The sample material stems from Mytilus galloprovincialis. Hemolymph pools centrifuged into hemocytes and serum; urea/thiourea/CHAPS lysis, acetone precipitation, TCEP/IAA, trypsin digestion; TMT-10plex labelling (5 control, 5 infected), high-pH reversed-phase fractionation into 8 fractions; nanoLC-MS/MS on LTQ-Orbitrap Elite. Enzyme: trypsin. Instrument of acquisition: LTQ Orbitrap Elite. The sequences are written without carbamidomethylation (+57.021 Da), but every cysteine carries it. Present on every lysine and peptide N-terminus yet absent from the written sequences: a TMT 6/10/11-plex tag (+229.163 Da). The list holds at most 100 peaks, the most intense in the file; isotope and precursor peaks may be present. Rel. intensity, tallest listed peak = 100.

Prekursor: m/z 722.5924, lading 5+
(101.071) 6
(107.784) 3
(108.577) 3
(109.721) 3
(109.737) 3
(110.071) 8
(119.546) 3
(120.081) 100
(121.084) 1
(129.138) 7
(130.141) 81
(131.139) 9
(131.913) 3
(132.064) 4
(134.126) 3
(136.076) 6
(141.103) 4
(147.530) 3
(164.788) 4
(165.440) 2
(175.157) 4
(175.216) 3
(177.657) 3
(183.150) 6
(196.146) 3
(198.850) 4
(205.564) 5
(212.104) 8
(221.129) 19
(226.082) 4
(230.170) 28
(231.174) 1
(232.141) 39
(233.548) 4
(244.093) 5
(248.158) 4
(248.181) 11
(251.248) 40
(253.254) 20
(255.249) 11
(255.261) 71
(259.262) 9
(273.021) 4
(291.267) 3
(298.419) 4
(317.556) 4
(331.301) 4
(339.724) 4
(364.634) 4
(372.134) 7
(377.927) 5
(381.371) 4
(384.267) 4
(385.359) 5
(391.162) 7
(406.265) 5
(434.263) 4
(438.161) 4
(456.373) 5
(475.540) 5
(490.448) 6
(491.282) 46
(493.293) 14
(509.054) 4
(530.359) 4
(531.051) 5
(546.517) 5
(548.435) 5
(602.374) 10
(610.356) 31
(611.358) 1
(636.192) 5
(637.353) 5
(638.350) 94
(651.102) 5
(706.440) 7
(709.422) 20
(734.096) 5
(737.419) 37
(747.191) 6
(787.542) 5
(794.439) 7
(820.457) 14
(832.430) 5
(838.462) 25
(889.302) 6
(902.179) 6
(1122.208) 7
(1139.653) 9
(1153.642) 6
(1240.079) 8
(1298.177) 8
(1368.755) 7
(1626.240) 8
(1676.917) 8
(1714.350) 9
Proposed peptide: GFGFVTFQDPNCVSKVIDQGHKIDGR
Reliability: good, 90%
Modifications: only the fixed ones
Elemental formula: C153[13C]12H257N40[15N]3O45S
Calculated monoisotopic mass: 3607.9178 Da
Bonds covered: 8 of 25
Protein: RRM domain-containing protein (MGAL_10B057599, A0A8B6C968)
Residues: 58-83
Protein's organism: Mytilus galloprovincialis
Observed mass: 3607.926 Da
Order not fixed by the main ion series: G1-F2, F7-D9, P10-D18, Q19-D24, G25-R26
Peak identities:
ion	m/z
immonium F	120.081
b4+	638.350
tag reporter	130.141
b3+	491.282
y2+	232.141
b5+	737.419
a4+	610.356
intact tag	230.170
b6+	838.462
a5+	709.422
b6-H2O+	820.457
tag reporter	131.139
y8+	1139.653
immonium H	110.071
tag reporter	129.138
y17+++	794.439
int(FQD)	391.162
int(PNC)	372.134
immonium Q	101.071
a2+	406.265
b2+	434.263
a4+ 13C	611.358
intact tag 13C	231.174
immonium F 13C	121.084